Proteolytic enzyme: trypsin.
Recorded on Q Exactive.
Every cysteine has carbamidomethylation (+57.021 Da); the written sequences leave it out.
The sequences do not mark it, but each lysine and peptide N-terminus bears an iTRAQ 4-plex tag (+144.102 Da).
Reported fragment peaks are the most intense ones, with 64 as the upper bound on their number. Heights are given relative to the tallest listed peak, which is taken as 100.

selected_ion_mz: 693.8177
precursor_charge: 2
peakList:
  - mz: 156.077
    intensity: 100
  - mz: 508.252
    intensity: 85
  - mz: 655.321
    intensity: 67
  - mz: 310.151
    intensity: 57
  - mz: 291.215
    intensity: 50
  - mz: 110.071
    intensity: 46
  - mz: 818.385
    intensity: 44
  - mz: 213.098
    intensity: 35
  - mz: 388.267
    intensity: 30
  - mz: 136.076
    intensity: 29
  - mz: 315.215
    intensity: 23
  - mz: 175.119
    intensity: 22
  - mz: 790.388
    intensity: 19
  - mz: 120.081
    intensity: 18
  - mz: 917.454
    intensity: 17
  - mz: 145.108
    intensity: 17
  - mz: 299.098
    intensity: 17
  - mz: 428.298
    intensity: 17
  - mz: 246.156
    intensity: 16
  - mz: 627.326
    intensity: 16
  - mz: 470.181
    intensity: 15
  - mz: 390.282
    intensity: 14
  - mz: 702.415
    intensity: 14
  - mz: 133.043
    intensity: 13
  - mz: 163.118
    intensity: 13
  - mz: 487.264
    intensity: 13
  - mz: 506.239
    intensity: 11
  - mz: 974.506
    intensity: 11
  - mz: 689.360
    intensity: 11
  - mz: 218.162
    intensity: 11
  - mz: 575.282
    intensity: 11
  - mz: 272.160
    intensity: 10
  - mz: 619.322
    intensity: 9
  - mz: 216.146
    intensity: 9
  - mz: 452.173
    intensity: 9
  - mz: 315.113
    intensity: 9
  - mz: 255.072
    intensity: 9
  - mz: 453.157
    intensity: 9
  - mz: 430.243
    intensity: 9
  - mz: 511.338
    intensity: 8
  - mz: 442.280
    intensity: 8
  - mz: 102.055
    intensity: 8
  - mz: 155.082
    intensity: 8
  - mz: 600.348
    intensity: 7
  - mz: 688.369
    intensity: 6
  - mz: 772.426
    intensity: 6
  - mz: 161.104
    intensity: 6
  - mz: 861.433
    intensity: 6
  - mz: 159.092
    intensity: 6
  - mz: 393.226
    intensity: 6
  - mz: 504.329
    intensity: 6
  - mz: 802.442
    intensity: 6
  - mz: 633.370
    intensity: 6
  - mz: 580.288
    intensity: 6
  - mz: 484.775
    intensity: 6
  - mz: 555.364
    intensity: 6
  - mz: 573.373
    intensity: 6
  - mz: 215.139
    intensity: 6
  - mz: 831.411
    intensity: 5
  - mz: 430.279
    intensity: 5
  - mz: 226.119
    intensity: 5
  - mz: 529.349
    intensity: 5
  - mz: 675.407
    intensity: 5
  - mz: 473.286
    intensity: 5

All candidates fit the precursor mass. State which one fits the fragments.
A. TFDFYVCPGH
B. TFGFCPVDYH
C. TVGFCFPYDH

A, i.e. TFDFYVCPGH.

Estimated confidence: 0.99
Ion assignments: 156.077 y1+ | 213.098 y2+ | 310.151 y3+ | 470.181 y4+ | 246.156 b1+ | 393.226 b2+ | 508.252 b3+ | 655.321 b4+ | 818.385 b5+ | 917.454 b6+ | 452.173 y4-H2O+ | 218.162 a1+ | 627.326 a4+ | 790.388 a5+ | 155.082 int(PG) | 315.113 int(CPG) | 110.071 Imm-H | 120.081 Imm-F | 133.043 Imm-C(cam) | 136.076 Imm-Y | 145.108 tag ion